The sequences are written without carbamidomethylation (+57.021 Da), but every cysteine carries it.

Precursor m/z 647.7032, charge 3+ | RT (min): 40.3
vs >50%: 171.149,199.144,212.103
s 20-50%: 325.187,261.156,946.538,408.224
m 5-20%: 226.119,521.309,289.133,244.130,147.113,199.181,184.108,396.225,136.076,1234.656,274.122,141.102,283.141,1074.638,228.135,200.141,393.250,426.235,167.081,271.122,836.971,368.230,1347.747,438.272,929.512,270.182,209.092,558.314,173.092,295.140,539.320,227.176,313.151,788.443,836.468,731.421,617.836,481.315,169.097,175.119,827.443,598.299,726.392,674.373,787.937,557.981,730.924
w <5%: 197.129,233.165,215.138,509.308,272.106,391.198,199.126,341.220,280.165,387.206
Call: VVAPNLLCKPNTILFNK 99%
Modified residues: only the fixed ones
Mass error: -2.0 ppm
Matched intensity: 87%
Bond coverage: 13 of 16
Stretches of unproven order: P10-N11, T12-I13
Identified fragments:
  147.113 y1
  261.156 y2
  408.224 y3
  521.309 y4
  368.230 y6++
  946.538 y8
  1074.638 y9
  1234.656 y10
  617.836 y10++
  1347.747 y11
  674.373 y11++
  730.924 y12++
  787.937 y13++
  836.468 y14++
  557.981 y14+++
  199.144 b2
  270.182 b3
  244.130 y2-NH3
  391.198 y3-NH3
  929.512 y8-NH3
  171.149 a2
  141.102 AP-CO internal
  169.097 AP internal
  184.108 PN-CO internal
  197.129 TI-H2O internal
  199.181 LL-CO internal
  200.141 NL-CO internal
  212.103 PN internal
  215.138 TI internal
  227.176 LL internal
  228.135 NL internal
  274.122 LC internal
  283.141 APN internal
  289.133 CK internal
  295.140 PNT-H2O internal
  313.151 PNT internal
  325.187 PNL internal
  341.220 NLL internal
  387.206 LLC internal
  396.225 APNL internal
  426.235 PNTI internal
  438.272 PNLL internal
  539.320 PNTIL internal
  598.299 PNLLC internal
  558.314 y14+++ isotope
  731.421 y12++ isotope
  788.443 y13++ isotope
  836.971 y14++ isotope

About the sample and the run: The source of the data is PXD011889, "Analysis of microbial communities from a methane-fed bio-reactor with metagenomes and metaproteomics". Urea lysis with sonication, reduction/alkylation, two-step trypsin digestion, high-pH reverse-phase fractionation pooled into four fractions; nanoLC (EASY-nLC 1000) C18 gradient, NSI, Q Exactive Plus data-dependent MS/MS (top 20). Experimental condition: organism: bioreactor microbial community (Methylocystis, Pseudoxanthomonas, Meiothermus); treatment: methane with selenate as electron acceptor. The peptides result from digestion with trypsin. Instrument: Q Exactive Plus, HCD.